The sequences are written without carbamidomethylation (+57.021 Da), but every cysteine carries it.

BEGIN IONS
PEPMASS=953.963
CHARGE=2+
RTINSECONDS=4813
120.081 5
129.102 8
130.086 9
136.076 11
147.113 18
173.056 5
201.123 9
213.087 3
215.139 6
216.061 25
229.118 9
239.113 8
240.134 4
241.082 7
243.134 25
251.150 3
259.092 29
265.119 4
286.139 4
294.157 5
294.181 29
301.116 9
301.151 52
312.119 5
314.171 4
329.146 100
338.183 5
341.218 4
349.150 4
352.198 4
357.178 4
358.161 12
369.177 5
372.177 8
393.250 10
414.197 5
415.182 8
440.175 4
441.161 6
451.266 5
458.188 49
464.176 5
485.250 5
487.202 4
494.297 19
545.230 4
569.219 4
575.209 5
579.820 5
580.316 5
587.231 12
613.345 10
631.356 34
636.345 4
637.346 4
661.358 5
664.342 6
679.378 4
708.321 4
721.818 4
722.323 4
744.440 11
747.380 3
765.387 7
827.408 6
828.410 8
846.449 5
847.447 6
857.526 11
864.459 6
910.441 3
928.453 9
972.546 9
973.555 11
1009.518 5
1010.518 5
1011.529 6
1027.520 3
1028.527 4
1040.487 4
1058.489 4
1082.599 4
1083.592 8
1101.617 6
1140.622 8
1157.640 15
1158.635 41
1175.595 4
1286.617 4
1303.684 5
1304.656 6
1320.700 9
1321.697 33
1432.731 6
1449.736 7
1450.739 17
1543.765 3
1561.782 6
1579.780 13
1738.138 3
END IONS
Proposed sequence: [+43.0058]-GDLEEYGQDLLHTVFK
Chance of being right: 99%
Molecular formula: C85H127N21O29
Cleavages seen: 13 of 15
Protein: Nicotinamide phosphoribosyltransferase (NAMPT, P43490)
Residues: 448-463
Taxon: Homo sapiens
Precursor neutral mass: 1905.911 Da
Assigned peaks: {"imm F": 120.081, "y1-H2O": 129.102, "y1-NH3": 130.086, "imm Y": 136.076, "y1": 147.113, "int(TV)": 201.123, "int(LE-CO)": 215.139, "b2": 216.061, "int(DL)": 229.118, "int(HT)": 239.113, "int(EE-H2O)": 241.082, "int(LE)": 243.134, "int(LH)": 251.150, "int(EE)": 259.092, "y2": 294.181, "int(GQD)": 301.116, "a3": 301.151, "b3": 329.146, "int(HTV)": 338.183, "int(YGQ)": 349.150, "int(LHT)": 352.198, "int(QDL)": 357.178, "int(DLE)": 358.161, "int(LEE)": 372.177, "y3": 393.250, "int(GQDL)": 414.197, "b4-H2O": 440.175, "int(LHTV)": 451.266, "b4": 458.188, "int(YGQD)": 464.176, "int(HTVF)": 485.250, "int(DLEE)": 487.202, "y4": 494.297, "b5-H2O": 569.219, "b5": 587.231, "y5-H2O": 613.345, "y5": 631.356, "y6": 744.440, "y7": 857.526, "y8": 972.546, "y8 isotope": 973.555, "y9-H2O": 1082.599, "y9-NH3": 1083.592, "y10": 1157.640, "y11": 1320.700, "y12": 1449.736}

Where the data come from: Biological source: Homo sapiens. The sample: clinical group: histologically normal; time: adult; material: CD4+ T cells; extract: basic reversed-phase peptide fractionation; method: basic reversed-phase fractionation, LTQ Orbitrap Elite; fraction: 22. The digesting enzyme was trypsin. Fragmentation used: HCD.